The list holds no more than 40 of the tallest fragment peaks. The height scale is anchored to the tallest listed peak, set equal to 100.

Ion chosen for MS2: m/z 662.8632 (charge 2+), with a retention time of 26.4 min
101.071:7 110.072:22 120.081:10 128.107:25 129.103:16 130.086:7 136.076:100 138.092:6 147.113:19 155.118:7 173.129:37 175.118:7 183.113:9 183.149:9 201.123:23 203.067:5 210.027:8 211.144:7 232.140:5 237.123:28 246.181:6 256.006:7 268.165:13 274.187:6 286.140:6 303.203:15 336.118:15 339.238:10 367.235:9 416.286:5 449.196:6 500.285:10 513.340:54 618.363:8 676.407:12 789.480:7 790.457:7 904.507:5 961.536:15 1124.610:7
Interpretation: VTYGDIYPLGVK
ID confidence: firm, 99%
Molecular formula: C63H97N13O18
Calculated monoisotopic mass: 1323.7075 Da
Error: +3.3 ppm
Explained intensity: 68%
Ions assigned:
  129.103 y_1-H2O
  130.086 y_1-NH3
  136.076 imm. Y
  147.113 y_1
  173.129 a_2
  183.113 b_2-H2O
  183.149 int(PL-CO)
  201.123 b_2
  211.144 int(PL)
  246.181 y_2
  268.165 int(PLG)
  286.140 int(GDI)
  303.203 y_3
  336.118 int(YGD)
  367.235 int(PLGV)
  416.286 y_4
  513.340 y_5
  676.407 y_6
  789.480 y_7
  904.507 y_8
  961.536 y_9
  1124.610 y_10

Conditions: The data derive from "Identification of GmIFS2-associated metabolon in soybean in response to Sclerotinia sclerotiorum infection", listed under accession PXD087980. The sample originates from Glycine max. The sample: strain: Williams 82; material: stem; genotype: GmIFS2-YFP transgenic; treatment: Sclerotinia sclerotiorum infection; extract: anti-GFP co-immunoprecipitation. Digestion of the proteins employed trypsin. Spectra were acquired on Q Exactive.